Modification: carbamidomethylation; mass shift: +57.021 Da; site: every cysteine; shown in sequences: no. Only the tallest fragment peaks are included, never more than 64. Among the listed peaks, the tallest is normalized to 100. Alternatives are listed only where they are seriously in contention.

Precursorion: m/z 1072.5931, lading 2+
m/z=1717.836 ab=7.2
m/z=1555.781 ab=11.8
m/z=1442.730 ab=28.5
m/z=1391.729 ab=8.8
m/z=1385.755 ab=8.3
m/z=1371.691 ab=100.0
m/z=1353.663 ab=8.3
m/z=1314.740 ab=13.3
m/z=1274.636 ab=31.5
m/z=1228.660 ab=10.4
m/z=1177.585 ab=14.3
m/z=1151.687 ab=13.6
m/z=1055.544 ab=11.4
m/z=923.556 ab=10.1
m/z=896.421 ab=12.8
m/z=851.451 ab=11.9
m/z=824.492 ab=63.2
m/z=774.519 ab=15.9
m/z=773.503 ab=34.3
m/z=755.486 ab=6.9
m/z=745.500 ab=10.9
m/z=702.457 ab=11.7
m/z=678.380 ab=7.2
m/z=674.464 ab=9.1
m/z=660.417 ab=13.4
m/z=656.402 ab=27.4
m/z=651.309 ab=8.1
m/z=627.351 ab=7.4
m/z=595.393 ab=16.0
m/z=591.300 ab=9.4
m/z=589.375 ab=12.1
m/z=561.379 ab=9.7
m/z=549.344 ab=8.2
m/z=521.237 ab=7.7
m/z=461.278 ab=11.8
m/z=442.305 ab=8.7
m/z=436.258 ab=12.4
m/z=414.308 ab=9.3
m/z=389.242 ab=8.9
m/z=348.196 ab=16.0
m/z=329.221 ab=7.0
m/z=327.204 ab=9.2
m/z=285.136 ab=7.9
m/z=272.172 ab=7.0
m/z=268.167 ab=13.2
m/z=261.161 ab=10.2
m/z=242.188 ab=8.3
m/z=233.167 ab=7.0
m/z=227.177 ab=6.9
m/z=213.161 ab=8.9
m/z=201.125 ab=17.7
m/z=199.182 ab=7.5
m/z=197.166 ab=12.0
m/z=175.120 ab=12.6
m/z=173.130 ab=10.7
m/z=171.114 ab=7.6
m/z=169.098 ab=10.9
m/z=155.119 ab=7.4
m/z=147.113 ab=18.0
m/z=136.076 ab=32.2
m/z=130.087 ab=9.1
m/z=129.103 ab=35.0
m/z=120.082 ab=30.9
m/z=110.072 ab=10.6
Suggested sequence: KLSIFIAPPPNDFLDESLK [0.99]
Modified residues: none
Theoretical neutral mass: 2143.1565 Da
Precursor mass error: +7.1 ppm
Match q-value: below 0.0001
Protein's organism: Candida albicans
Order taken from the database: K1-L2, P10-D12, F13-L14, D15-L18
Peak identities:
120.082,imm. F
129.103,y1-18
130.087,y1-17
147.113,y1
242.188,b2
329.221,b3
348.196,SIF internal
414.308,a4
442.305,b4
461.278,LSIF internal
521.237,PPPND internal
561.379,a5
589.375,b5
591.300,y5
674.464,a6
702.457,b6
745.500,a7
755.486,b7-18
773.503,b7
851.451,y7
1177.585,y10
1274.636,y11
1353.663,y12-18
1371.691,y12
1442.730,y13
1555.781,y14

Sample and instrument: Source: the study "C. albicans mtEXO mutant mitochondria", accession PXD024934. Organism of origin: Candida albicans. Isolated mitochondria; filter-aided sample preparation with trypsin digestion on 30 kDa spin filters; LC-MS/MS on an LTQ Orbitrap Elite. Sample details: material: isolated mitochondria; extract: FASP trypsin digest. Protease: trypsin. The peptide ions were fragmented by HCD; the mass spectrometer was LTQ Orbitrap Elite.